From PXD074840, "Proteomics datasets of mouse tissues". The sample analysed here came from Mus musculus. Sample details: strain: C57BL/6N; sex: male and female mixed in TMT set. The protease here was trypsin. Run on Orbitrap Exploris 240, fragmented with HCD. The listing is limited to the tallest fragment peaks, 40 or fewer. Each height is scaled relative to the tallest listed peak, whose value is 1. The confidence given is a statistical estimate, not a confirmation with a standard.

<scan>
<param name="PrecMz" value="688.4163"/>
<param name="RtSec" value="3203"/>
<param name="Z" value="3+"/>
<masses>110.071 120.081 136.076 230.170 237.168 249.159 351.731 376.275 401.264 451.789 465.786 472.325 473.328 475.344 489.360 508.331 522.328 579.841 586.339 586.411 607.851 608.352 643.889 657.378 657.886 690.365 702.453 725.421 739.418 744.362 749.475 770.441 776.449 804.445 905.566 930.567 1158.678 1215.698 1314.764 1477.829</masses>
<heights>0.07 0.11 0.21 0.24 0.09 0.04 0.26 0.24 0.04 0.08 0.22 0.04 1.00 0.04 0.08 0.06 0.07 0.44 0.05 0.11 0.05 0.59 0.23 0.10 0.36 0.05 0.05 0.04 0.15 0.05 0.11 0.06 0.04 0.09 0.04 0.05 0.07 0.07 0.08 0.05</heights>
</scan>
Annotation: Imm-Y = 136.076, cleaved tag = 230.170, y2(2+) = 237.168, b2(2+) = 351.731, y1 = 376.275, b3(2+) = 401.264, b4(2+) = 465.786, y2 = 473.328, b5(2+) = 522.328, b6(2+) = 579.841, y3 = 586.411, b7(2+) = 608.352, b8(2+) = 657.886, b2 = 702.453, b9(2+) = 739.418, y4 = 749.475, y6 = 905.566, b4 = 930.567, b6 = 1158.678, b7 = 1215.698, b8 = 1314.764, b9 = 1477.829
Match: [TMT6plex]-K[TMT6plex]DVELN[Deamidated]GVYIPK[TMT6plex] (0.99)
PTMs: a TMT 6/10/11-plex tag on the N-terminus, a TMT 6/10/11-plex tag on K1, deamidation on N6 and a TMT 6/10/11-plex tag on K12
Calculated monoisotopic mass: 2062.2283 Da
Backbone bonds with an ion: 10 of 11
Observed mass: 2062.227 Da